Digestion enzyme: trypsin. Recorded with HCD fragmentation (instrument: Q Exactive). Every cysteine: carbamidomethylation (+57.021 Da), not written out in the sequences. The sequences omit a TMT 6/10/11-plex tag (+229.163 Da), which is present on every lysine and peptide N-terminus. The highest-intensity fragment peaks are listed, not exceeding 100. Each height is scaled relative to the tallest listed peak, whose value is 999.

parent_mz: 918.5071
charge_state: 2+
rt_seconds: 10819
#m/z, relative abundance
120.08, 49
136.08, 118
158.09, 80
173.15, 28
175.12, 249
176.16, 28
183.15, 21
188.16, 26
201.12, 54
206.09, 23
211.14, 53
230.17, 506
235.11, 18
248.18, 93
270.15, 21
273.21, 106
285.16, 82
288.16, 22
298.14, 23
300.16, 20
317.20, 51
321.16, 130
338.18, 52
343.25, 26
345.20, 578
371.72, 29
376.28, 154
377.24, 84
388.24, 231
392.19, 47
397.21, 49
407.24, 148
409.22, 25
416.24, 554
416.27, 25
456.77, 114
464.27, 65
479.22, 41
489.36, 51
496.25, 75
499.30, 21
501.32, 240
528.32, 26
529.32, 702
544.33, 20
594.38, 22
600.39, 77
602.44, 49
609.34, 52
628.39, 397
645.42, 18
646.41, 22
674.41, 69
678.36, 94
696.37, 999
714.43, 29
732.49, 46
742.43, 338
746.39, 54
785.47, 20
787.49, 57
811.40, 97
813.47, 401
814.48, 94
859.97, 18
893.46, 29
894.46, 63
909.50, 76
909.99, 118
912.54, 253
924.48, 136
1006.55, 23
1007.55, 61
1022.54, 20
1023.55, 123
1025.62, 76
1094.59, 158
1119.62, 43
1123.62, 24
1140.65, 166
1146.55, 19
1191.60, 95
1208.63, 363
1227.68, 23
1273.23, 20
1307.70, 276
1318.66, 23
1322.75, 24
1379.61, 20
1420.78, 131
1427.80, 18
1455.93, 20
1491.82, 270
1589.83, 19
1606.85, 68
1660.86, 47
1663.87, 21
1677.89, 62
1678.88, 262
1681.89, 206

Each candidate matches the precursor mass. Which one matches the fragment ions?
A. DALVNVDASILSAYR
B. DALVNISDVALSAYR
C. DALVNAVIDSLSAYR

DALVNAVIDSLSAYR, candidate C. Matches (b and y ions) = 17 for A, 18 for B and 25 for C.

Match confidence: very strong
Marked peaks: 136.08 = Y immonium, 158.09 = y1-NH3, 175.12 = y1, 201.12 = int. SL, 230.17 = tag ion, 235.11 = int. AY, 270.15 = int. SLS-H2O, 285.16 = int. VNA, 288.16 = int. SLS, 317.20 = a1, 321.16 = y2-NH3, 338.18 = y2, 345.20 = b1, 388.24 = a2, 392.19 = y3-NH3, 409.22 = y3, 416.24 = b2, 479.22 = y4-NH3, 496.25 = y4, 501.32 = a3, 529.32 = b3, 600.39 = a4, 609.34 = y5, 628.39 = b4, 678.36 = y6-H2O, 696.37 = y6, 714.43 = a5, 742.43 = b5, 785.47 = a6, 811.40 = y7, 813.47 = b6, 909.50 = p-H2O^2+, 909.99 = p-NH3^2+, 912.54 = b7, 924.48 = y8, 1023.55 = y9, 1025.62 = b8, 1094.59 = y10, 1123.62 = b9-NH3, 1140.65 = b9, 1191.60 = y11-NH3, 1208.63 = y11, 1227.68 = b10, 1307.70 = y12, 1322.75 = b11-H2O, 1420.78 = y13, 1427.80 = b12, 1491.82 = y14